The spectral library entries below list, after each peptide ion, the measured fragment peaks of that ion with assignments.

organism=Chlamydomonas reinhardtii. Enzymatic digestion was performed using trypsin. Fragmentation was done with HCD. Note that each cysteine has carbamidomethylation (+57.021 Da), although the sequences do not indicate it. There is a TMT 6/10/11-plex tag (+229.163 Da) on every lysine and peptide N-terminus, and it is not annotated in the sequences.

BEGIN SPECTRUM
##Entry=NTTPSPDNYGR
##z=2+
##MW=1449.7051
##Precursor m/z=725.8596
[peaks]
112.086,39 (immonium R-17)
116.070,22
136.075,170 (immonium Y)
158.092,100 (y1-17)
163.218,22
164.765,22
173.149,39
175.119,262 (y1)
175.155,26
188.159,92
213.086,50 (int(PD))
215.113,52 (y2-17)
221.369,29
230.169,464 (cleaved tag)
232.139,42 (y2)
247.195,32
250.117,50 (int(NY-28))
261.085,22
271.638,21
278.112,43 (int(NY))
299.133,22
311.484,20
316.217,103 (a1)
325.082,21
327.128,98 (int(PDN))
334.321,22
344.212,331 (b1)
378.176,37 (y3-17)
395.202,47 (y3)
397.169,49 (int(PSPD))
401.233,46
417.264,159 (a2)
445.259,319 (b2)
484.270,34
490.193,25 (int(PDNY))
492.218,126 (y4-17)
502.280,137
509.245,999 (y4)
518.312,145 (a3)
528.295,92 (b3-18)
546.306,470 (b3)
547.213,33 (int(PDNYG))
607.244,27 (y5-17)
687.272,27
702.394,37 (a5)
703.844,151
704.296,47 (y6-17)
710.849,32
712.381,32 (b5-18)
716.852,99 (prec-18^2)
717.342,150 (prec-17^2)
721.322,155 (y6)
730.391,297 (b5)
789.770,24
808.354,44 (y7)
827.587,24
888.379,46 (y8-17)
898.437,27
905.406,517 (y8)
942.468,301 (b7)
962.423,35
1006.455,102 (y9)
1056.513,97 (b8)
1063.475,30
1096.224,23
1107.503,152 (y10)
1204.525,28
1221.543,140
1249.560,26
1250.555,32
1275.559,48
1292.589,165
1293.581,370
1295.586,256
1327.203,27
END SPECTRUM
Estimated probability: 99%

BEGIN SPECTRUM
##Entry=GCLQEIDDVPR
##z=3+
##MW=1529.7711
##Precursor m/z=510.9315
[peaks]
110.071,17
112.087,30 (immonium R-17)
115.087,28
116.016,60
116.070,19
120.081,19
136.075,84
140.081,48
149.055,15
157.108,14 (y1-18)
158.092,42 (y1-17)
170.081,20
175.118,249 (y1)
187.107,40
195.076,16
197.128,79 (int(VP))
198.076,38
199.071,15
201.123,20 (int(ID-28))
210.117,24
212.139,33
213.086,20
215.138,45
217.081,16
224.114,31
225.123,25
229.118,28 (int(ID))
230.150,21
230.169,130 (cleaved tag)
231.060,29 (int(DD))
240.097,22 (int(QE-18))
241.081,116
242.149,14 (int(LQ))
244.148,12
254.160,14 (y2-18)
255.144,313 (y2-17)
257.112,13
258.107,28 (int(QE))
266.659,62
267.097,98
272.171,258 (y2)
280.656,21
285.107,45
287.191,81 (b1)
304.217,86
308.159,24
335.218,13
340.149,17
344.144,42 (int(IDD))
353.228,19 (y3-18)
354.212,24 (y3-17)
356.212,71
371.239,514 (y3)
376.275,136
419.226,247 (a2)
430.160,18
444.301,17
446.217,44
447.221,999 (b2)
455.176,13
463.307,18
467.234,18
469.239,16 (y4-17)
469.296,19
473.186,19 (int(EIDD))
473.327,127
474.238,45
475.341,17
486.266,298 (y4)
505.317,38
532.310,265 (a3)
543.369,21
559.304,14
560.305,397 (b3)
577.331,130
583.282,22 (y5-18)
584.266,18 (y5-17)
587.322,36
601.292,412 (y5)
604.348,14
611.279,13
612.390,13
618.400,20
630.401,17
635.276,15
660.369,82 (a4)
688.363,270 (b4)
691.417,14
714.376,198 (y6)
731.448,16
759.443,35
772.384,57
786.419,16
789.410,103 (a5)
800.378,54 (b5-17)
817.405,198 (b5)
825.407,45 (y7-18)
843.418,141 (y7)
936.442,25
954.451,25 (y8-17)
END SPECTRUM
Estimated probability: 99%